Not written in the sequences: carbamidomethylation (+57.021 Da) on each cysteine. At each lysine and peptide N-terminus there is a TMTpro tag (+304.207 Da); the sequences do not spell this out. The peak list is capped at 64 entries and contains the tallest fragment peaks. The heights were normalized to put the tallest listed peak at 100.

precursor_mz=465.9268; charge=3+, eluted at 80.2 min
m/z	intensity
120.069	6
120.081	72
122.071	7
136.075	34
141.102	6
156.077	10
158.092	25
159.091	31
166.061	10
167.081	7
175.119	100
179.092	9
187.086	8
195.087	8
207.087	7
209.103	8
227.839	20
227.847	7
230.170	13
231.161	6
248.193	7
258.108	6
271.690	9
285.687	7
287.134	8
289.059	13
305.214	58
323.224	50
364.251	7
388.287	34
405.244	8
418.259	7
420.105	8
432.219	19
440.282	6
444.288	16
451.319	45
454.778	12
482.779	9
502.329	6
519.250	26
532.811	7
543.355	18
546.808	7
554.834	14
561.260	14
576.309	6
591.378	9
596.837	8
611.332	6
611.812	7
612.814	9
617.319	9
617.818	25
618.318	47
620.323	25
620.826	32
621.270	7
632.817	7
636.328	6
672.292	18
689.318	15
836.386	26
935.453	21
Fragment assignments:
175.119,y1 +R
432.219,y3 +QE
561.260,y4 +E
689.318,y5 +Q
836.386,y6 +F
935.453,y7 +V
231.161,b1(2+) +R
418.259,b4(2+) +VFQ
482.779,b5(2+) +E
546.808,b6(2+) +Q
611.332,b7(2+) +E
158.092,y1-NH3
287.134,y2-NH3
672.292,y5-NH3
543.355,b2-NH3
271.690,b2-H2O(2+)
120.081,imm(F)
305.214,intact tag
Top candidate: RVFQEQER
Estimated probability: 99%
Mods: only the fixed ones; Monoisotopic mass: 1394.7591 Da; Matched intensity: 40%; Bonds covered: 7 of 7; Source protein: Nuclear factor related to kappa-B-binding protein (NFRKB, Q6P4R8); Location: 519-526

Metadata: The sample under study is from Homo sapiens. Sample conditions: method: TMTpro 18-plex, Orbitrap HCD MS2. Enzymatic digestion was performed using trypsin. Fragmentation by HCD.